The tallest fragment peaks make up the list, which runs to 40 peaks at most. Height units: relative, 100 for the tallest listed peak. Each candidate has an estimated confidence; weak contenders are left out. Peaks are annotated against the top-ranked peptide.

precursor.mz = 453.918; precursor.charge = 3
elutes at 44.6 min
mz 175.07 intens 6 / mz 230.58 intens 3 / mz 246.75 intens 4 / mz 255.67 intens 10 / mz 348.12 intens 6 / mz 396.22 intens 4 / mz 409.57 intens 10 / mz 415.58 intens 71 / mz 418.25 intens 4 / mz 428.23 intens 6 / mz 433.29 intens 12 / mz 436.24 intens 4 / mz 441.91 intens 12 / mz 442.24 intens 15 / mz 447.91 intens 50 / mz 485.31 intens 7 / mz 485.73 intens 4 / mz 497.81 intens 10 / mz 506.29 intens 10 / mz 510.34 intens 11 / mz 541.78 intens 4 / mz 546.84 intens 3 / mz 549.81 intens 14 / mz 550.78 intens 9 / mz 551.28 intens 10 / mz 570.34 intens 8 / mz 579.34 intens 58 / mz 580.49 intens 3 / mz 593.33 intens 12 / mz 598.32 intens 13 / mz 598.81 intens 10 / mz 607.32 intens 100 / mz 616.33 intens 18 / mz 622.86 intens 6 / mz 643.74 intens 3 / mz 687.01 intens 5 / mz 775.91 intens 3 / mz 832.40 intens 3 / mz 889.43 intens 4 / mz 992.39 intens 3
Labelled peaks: 510.34 y4 | 255.67 y4²⁺ | 433.29 y7²⁺ | 497.81 y8²⁺ | 579.34 y9²⁺ | 622.86 y10²⁺ | 415.58 y10³⁺ | 550.78 b9²⁺ | 607.32 b10²⁺ | 570.34 y9-H2O²⁺ | 348.12 b3-H2O | 832.40 b7-H2O | 541.78 b9-H2O²⁺ | 598.32 b10-H2O²⁺ | 598.81 b10-NH3²⁺ | 175.07 a2 | 447.91 p-H2O³⁺ | 551.28 b9²⁺ 13C
Assignment: DSYERAKHILK (prob. 0.99)
Modifications: none
Calculated mass: 1358.7306 Da
Matched intensity: 72%
From protein: ATP-dependent zinc metalloprotease YME1L1 (YME1L1, Q96TA2)
Neutral mass: 1358.732 Da

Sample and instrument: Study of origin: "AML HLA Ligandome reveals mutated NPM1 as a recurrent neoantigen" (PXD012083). Sample: Homo sapiens. The sample: material: peripheral blood mononuclear cells; clinical group: acute myeloid leukemia; extract: HLA-bound peptides (immunoprecipitation). The peptides went into the measurement without being digested by a protease. The fragmentation method was CID.